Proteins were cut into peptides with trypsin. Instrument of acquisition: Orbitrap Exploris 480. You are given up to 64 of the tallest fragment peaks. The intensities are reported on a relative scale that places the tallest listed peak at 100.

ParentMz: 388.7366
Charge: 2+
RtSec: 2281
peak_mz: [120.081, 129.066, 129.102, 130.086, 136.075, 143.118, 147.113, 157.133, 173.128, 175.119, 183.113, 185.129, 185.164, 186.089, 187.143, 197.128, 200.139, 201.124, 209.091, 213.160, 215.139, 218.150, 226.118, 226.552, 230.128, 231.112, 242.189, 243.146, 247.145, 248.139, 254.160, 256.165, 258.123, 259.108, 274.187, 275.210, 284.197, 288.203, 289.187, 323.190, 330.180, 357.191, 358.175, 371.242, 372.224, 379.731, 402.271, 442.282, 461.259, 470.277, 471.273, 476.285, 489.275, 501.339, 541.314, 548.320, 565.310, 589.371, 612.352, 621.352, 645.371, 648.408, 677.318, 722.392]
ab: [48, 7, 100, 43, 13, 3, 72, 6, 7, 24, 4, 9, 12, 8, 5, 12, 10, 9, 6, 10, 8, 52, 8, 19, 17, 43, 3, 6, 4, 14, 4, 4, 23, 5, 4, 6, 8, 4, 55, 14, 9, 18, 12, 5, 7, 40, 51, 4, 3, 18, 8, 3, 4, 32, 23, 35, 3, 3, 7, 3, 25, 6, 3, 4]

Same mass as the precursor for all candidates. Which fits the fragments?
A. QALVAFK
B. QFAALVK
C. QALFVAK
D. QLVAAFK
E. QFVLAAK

QFVLAAK (E). Matches (b and y ions) = 3 for A, 3 for B, 4 for C, 2 for D and 6 for E.

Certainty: very high, 99%
Peak labels: {"Imm-F": 120.081, "y1-H2O": 129.102, "y1-NH3": 130.086, "y1": 147.113, "int(LA-CO)": 157.133, "int(LA)": 185.129, "int(VL-CO)": 185.164, "y2-H2O": 200.139, "y2-NH3": 201.124, "int(VL)": 213.160, "y2": 218.150, "int(FV)": 247.145, "a2": 248.139, "int(LAA)": 256.165, "b2-H2O": 258.123, "b2-NH3": 259.108, "int(VLA)": 284.197, "y3": 289.187, "b3-H2O": 357.191, "b3-NH3": 358.175, "p-H2O(2+)": 379.731, "y4": 402.271, "b4-H2O": 470.277, "y5": 501.339, "b5-H2O": 541.314, "b6-H2O": 612.352, "y6": 648.408}